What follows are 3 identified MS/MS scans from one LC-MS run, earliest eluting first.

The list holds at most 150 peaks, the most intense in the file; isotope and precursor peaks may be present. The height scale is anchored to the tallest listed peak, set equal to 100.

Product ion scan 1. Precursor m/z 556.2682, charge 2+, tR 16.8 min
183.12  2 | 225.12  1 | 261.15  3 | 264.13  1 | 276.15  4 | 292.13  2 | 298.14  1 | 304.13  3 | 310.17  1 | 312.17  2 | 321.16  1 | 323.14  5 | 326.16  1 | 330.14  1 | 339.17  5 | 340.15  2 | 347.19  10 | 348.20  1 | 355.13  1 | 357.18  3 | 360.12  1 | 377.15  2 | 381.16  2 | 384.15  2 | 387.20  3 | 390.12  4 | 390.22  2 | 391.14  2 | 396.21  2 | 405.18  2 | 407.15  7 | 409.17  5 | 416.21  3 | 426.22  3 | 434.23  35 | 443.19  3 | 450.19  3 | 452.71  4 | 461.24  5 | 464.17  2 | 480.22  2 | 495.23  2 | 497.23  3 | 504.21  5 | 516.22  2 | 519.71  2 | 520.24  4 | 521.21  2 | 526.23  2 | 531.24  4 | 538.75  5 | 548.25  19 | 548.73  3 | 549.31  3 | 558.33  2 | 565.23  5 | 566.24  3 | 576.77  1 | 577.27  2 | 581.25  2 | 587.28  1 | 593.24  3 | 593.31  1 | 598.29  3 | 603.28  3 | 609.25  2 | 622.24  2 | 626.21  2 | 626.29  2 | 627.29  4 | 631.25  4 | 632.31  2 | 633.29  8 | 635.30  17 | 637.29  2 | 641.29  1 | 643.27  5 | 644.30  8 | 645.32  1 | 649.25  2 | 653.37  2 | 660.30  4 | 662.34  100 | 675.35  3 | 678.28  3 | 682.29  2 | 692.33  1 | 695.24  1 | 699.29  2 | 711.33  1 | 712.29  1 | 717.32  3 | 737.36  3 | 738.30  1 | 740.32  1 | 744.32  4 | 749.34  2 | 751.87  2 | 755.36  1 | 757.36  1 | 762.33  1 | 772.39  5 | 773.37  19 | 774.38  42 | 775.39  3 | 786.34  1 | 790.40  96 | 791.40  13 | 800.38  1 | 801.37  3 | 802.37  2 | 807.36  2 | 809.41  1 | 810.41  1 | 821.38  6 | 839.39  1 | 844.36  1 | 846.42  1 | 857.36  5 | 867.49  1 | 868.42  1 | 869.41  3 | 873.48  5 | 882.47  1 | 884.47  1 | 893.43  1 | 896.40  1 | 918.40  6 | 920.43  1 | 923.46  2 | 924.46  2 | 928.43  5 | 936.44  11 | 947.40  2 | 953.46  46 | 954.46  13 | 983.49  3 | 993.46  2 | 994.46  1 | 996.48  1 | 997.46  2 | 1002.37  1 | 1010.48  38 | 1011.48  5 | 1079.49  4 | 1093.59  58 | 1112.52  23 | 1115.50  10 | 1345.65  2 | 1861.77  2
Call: TGYQDISAEK
Estimated probability: 0.99
Mass error: +2.3 ppm
Share of listed intensity explained: 50%
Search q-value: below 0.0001
Order not fixed by the main ion series: E9-K10
Identified fragments:
int. YQ-CO 264.13
y2 276.15
int. YQ 292.13
b3-H2O 304.13
y3 347.19
y3 isotope 348.20
int. QDI 357.18
int. YQD 407.15
y4-H2O 416.21
y4 434.23
b4 450.19
int. GYQD 464.17
y9-NH3++ 497.23
int. YQDI 520.24
b5 565.23
b6-H2O 660.30
y6 662.34
y7-H2O 772.39
y7-NH3 773.37
y7 790.40
y7 isotope 791.40
y8-NH3 936.44
b9-H2O 947.40
y8 953.46
y8 isotope 954.46
y9-NH3 993.46
y9-NH3 isotope 994.46
y9 1010.48
y9 isotope 1011.48

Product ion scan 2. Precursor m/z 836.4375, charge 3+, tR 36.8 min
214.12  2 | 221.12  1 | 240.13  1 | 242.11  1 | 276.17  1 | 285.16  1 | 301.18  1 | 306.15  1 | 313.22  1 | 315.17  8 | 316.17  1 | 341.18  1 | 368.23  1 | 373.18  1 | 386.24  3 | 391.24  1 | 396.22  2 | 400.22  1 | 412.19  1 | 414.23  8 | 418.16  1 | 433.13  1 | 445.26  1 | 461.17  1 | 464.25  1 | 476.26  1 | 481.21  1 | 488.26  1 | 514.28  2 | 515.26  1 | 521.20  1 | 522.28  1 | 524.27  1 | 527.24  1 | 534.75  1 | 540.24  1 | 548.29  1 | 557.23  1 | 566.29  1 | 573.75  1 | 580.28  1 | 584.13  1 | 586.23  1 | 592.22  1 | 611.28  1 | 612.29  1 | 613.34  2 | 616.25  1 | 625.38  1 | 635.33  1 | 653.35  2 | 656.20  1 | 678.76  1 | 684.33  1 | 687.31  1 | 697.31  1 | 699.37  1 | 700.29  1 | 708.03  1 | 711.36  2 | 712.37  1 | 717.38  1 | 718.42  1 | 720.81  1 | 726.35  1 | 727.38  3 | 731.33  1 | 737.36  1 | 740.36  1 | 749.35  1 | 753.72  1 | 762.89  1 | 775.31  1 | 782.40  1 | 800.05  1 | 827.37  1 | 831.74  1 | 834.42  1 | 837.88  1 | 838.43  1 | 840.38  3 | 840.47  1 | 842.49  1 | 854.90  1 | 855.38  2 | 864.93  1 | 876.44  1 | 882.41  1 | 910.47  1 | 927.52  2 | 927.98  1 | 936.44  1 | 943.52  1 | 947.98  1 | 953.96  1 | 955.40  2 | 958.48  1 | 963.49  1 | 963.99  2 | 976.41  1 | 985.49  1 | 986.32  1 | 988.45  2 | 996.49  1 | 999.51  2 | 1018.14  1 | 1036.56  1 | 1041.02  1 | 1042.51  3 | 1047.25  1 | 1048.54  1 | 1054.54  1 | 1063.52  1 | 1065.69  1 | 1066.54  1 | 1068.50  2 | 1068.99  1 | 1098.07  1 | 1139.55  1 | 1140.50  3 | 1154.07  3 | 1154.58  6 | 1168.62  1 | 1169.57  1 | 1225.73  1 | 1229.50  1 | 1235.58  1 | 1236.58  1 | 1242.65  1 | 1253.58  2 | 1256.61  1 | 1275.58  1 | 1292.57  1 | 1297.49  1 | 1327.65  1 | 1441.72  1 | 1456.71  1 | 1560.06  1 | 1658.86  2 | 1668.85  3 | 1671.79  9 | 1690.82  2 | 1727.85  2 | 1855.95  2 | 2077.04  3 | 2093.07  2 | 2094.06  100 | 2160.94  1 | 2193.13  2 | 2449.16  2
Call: TVNVPAAEGNISDVNVSINVTHTR
Estimated probability: 0.90
Mass error: +5.2 ppm
Share of listed intensity explained: 58%
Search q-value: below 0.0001
Order not fixed by the main ion series: T1-V2, P5-A6, N10-I11, S12-V16, T21-H22, T23-R24
Identified fragments:
int. VN 214.12
int. PAA 240.13
y2 276.17
int. GNI 285.16
b3 315.17
b4-H2O 396.22
b4 414.23
y8++ 464.25
y4 514.28
int. PAAEGN 540.24
y5 613.34
b7 653.35
y13-H2O++ 712.37
y6 727.38
b8 782.40
y7 840.47
y8-NH3 910.47
y8 927.52
y17++ 927.98
b10-NH3 936.44
y18++ 963.49
b11-H2O 1048.54
b11 1066.54
y22++ 1154.07
y22++ isotope 1154.58
y13 1441.72
y15 1668.85
b21-H2O 2077.04
y20 2094.06
y21 2193.13

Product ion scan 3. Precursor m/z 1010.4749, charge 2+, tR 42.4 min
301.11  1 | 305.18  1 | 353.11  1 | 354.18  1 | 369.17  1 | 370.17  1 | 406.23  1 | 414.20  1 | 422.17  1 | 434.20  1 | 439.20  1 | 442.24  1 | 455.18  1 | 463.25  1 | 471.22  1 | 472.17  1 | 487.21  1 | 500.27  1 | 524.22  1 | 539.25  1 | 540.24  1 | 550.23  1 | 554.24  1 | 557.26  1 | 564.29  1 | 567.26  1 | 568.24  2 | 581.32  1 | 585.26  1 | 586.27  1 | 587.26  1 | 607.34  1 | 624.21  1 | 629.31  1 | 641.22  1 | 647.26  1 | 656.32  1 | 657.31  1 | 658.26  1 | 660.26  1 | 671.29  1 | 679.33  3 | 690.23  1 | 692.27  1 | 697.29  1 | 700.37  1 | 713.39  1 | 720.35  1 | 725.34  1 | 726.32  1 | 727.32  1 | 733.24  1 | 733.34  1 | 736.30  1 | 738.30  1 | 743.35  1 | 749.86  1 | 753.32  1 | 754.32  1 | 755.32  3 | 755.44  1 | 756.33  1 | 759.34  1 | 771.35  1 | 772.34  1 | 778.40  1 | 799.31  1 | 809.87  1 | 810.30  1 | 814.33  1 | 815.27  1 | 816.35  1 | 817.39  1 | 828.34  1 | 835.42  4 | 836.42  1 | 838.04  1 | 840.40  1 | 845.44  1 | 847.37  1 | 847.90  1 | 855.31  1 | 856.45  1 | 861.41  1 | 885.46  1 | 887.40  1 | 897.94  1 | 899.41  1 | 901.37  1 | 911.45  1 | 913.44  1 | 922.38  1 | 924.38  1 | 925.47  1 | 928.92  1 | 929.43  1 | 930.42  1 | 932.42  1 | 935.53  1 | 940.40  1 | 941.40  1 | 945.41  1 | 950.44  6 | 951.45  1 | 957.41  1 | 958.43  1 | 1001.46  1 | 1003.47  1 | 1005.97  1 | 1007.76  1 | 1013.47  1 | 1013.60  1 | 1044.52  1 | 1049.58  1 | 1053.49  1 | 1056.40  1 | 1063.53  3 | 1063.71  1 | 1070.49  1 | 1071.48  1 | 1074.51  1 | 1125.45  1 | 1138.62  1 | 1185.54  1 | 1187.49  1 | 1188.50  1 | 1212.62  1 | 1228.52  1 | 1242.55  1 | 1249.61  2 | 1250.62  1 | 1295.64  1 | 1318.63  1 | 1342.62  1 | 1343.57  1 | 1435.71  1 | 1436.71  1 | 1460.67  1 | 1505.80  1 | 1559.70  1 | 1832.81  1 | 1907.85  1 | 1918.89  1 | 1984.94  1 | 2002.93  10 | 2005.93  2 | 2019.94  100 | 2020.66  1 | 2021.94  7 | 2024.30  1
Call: IGENGNWWIDGVDTGTSAK
Estimated probability: 0.90
Mass error: +0.9 ppm
Share of listed intensity explained: 74%
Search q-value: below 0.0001
Order not fixed by the main ion series: I1-N4, S17-K19
Identified fragments:
y3 305.18
y4 406.23
b4 414.20
y5 463.25
b5 471.22
y6 564.29
b6-H2O 567.26
b6-NH3 568.24
b6 585.26
b6 isotope 586.27
y7 679.33
a7 743.35
b7-H2O 753.32
b7-NH3 754.32
b7 771.35
y8 778.40
y9 835.42
y9 isotope 836.42
a8 929.43
y10-H2O 932.42
b8-NH3 940.40
b8-NH3 isotope 941.40
y18-NH3++ 945.41
y10 950.44
y10 isotope 951.45
b8 957.41
prec-H2O++ 1001.46
b9-NH3 1053.49
y11 1063.53
b9 1070.49
b10 1185.54
b11 1242.55
y12 1249.61
y12 isotope 1250.62
y13 1435.71
y17-NH3 1832.81
prec 2019.94

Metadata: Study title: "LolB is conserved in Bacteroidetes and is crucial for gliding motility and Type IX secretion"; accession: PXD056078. Organism of origin: Flavobacterium johnsoniae. Proteins were proteolysed with trypsin. Measurements were performed with timsTOF Pro as the instrument.